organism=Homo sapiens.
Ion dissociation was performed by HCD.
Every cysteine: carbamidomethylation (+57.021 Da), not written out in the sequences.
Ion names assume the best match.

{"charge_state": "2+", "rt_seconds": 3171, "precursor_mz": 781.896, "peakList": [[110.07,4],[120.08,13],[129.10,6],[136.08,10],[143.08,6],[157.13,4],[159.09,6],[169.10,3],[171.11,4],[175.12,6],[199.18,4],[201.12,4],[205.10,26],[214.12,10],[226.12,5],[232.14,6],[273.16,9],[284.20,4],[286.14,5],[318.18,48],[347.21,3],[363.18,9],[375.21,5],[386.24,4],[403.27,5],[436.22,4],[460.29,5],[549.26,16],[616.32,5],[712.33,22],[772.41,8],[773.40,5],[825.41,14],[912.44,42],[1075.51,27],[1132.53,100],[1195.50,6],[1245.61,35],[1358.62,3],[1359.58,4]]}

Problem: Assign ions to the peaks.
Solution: {"175.12": "y1 +R", "232.14": "y2 +G", "363.18": "y3 +M", "549.26": "y4 +W", "712.33": "y5 +Y", "825.41": "y6 +L", "912.44": "y7 +S", "1075.51": "y8 +Y", "1132.53": "y9 +G", "1245.61": "y10 +L", "205.10": "b2 +FG", "318.18": "b3 +L", "171.11": "internal GL", "201.12": "internal SL", "284.20": "internal GLL", "120.08": "imm. F", "136.08": "imm. Y", "159.09": "imm. W"}

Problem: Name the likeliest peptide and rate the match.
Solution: FGLLGYSLYWMGR (high, 99%)

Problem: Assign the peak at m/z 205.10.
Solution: The m/z 205.10 peak is b2, meaning the first 2 residues (FG), charge 1+.

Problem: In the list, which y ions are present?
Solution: y1, y2, y3, y4, y5, y6, y7, y8, y9 and y10.